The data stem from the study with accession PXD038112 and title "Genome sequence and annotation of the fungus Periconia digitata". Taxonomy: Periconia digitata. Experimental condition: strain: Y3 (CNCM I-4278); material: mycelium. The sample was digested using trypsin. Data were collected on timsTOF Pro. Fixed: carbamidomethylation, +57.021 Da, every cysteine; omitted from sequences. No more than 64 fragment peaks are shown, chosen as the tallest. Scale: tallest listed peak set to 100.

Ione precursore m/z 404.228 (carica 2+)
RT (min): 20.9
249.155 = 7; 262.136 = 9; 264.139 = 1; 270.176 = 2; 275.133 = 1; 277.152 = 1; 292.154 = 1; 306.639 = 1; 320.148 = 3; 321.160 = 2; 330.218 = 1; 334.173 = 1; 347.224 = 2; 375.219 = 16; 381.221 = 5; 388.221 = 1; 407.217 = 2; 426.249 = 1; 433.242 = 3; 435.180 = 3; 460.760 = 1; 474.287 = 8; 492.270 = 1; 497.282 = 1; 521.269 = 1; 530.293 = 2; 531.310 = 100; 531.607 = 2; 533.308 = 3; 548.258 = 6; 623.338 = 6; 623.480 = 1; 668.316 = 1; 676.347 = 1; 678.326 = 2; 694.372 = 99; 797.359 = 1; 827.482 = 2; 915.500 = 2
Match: LYGVLDK [near certain]
Chemical formula: C38H62N8O11; Explained intensity: 80%; Backbone bonds with an ion: 5 of 6; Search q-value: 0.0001; Protein's organism: Periconia digitata; Precursor neutral mass: 806.441 Da
Explained peaks:
* 262.136 = y2
* 375.219 = y3
* 474.287 = y4
* 531.310 = y5
* 694.372 = y6
* 277.152 = b2
* 334.173 = b3
* 433.242 = b4
* 249.155 = a2